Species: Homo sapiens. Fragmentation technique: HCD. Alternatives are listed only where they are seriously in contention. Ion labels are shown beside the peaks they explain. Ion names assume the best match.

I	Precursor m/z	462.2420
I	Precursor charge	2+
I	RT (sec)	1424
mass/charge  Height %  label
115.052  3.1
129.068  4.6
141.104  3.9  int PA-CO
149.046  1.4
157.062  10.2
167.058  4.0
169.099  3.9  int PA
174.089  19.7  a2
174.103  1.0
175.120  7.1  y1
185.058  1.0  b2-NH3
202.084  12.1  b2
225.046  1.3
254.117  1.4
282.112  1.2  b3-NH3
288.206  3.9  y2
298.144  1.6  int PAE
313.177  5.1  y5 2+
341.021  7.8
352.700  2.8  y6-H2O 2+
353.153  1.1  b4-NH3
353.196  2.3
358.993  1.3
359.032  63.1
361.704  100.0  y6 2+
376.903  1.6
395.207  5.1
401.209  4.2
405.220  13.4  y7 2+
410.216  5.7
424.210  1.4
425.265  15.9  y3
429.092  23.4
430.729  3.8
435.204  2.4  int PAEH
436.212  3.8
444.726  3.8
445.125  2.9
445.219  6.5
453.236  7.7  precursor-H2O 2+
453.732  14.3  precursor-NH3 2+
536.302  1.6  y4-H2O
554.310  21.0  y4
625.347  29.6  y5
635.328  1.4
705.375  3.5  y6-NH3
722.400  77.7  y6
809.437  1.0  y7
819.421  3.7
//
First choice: NSPAEHLR
Confidence: confident
Molecular formula: C38H62N14O13 | Bonds covered: 7 of 7 | Protein match: Spermatogenesis-associated protein 46 (SPATA46, Q5T0L3) | Position in protein: 244-251 | Measured neutral mass: 922.469 Da | Order not shown by the fragments: none